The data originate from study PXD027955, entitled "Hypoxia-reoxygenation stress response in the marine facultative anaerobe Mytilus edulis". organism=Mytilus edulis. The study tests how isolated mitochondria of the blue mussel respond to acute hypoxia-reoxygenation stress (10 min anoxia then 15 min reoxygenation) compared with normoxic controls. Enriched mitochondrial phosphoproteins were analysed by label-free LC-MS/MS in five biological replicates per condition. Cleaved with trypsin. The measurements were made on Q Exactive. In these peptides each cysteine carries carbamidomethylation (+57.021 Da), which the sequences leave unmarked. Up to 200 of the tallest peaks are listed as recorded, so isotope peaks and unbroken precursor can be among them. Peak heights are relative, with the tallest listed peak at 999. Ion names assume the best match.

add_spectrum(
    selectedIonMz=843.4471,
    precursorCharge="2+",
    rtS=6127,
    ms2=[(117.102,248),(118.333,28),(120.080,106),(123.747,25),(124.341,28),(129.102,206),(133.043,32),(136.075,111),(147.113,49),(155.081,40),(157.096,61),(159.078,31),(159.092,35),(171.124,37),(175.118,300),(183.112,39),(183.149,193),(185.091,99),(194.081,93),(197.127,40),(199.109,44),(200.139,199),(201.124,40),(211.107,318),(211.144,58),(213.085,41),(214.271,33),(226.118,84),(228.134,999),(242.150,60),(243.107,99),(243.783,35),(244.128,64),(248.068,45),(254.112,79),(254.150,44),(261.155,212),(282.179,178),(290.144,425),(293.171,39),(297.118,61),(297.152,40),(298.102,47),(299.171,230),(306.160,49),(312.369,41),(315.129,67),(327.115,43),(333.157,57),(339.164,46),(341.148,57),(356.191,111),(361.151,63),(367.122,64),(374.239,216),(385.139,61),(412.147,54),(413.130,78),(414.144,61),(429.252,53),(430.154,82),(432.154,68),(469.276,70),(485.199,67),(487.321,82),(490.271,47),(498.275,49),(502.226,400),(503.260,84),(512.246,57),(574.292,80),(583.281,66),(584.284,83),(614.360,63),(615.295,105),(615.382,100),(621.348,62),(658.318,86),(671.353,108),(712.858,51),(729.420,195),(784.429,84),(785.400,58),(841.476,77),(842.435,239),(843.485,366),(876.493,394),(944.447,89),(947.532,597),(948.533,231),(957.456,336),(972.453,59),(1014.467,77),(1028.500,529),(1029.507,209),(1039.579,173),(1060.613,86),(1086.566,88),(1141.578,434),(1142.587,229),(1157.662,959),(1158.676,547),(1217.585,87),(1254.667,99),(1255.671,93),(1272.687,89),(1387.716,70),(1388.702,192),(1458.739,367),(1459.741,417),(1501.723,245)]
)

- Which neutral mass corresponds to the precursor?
  In daltons, 1684.880, from (m/z − 1.00728) × 2.

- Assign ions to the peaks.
    147.113 y1
  261.155 y2
  374.239 y3
  487.321 y4
  615.382 y5
  729.420 y6
  876.493 y7
  947.532 y8
  1060.613 y9
  1157.662 y10
  1272.687 y11
  1387.716 y12
  1458.739 y13
  228.134 b2
  299.171 b3
  957.456 b9
  129.102 y1-H2O
  244.128 y2-NH3
  1254.667 y11-H2O
  785.400 y14-NH3²⁺
  211.107 b2-NH3
  200.139 a2
  183.149 PI-CO internal
  185.091 DP-CO internal
  211.144 PI internal
  213.085 DP internal
  242.150 QL internal
  243.107 NQ internal
  282.179 PIA internal
  315.129 QAD internal
  333.157 AFN internal
  356.191 NQL internal
  430.154 QADD internal
  469.276 NQLI internal
  503.260 FNQL internal
  671.353 PIAFNQ internal
  120.080 imm(F)
  948.533 y8 iso1
  1255.671 y11-H2O iso1
  1459.741 y13 iso1

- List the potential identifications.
  1. VQADDPIAFNQLINK: 99%

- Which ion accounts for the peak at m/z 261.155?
  m/z 261.155 is y2: the last 2 residues (NK), charge 1+.

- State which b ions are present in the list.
  b2, b3 and b9.